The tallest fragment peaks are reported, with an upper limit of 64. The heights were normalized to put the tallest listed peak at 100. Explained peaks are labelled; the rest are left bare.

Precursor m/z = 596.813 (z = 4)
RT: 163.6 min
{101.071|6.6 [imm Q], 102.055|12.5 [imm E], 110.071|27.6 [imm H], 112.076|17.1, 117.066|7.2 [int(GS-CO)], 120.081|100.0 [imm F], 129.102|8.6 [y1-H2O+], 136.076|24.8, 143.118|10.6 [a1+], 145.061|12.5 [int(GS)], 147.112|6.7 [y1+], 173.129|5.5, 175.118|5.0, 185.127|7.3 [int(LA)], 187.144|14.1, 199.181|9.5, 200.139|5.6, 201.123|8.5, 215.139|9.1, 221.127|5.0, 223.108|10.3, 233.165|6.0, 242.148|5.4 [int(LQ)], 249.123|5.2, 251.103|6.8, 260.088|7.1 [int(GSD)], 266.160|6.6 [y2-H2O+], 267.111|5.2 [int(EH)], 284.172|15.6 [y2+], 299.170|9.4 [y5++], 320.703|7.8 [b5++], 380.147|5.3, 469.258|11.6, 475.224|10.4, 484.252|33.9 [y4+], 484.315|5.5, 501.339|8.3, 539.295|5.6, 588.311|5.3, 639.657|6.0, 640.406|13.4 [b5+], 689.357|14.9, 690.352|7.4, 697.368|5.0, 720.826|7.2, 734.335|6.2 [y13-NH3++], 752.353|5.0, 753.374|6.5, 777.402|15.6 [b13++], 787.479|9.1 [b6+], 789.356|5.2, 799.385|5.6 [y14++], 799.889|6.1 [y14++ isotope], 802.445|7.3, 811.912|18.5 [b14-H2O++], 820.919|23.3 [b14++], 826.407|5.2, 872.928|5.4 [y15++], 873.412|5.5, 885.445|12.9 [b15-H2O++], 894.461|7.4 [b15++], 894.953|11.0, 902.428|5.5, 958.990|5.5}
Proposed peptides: {"(+42.01)-KDIIKFLQEHGSDSFLAEHK": "probable, 90%"}
Chemical formula: C108H166N28O33 | Monoisotopic mass: 2383.2172 Da | Bonds covered: 8 of 19 | Protein match: Peptidyl-prolyl cis-trans isomerase FKBP3 (FKBP3, Q00688) | Residues: 23-42 | Measured neutral mass: 2383.223 Da

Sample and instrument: Species sampled: Homo sapiens. Conditions of this sample: material: prostate tissue (FFPE); method: Super-SILAC spike-in, Q Exactive; extract: whole cell protein extract, FASP, SAX fractionated. Proteolysis: trypsin. Ion dissociation was performed by HCD.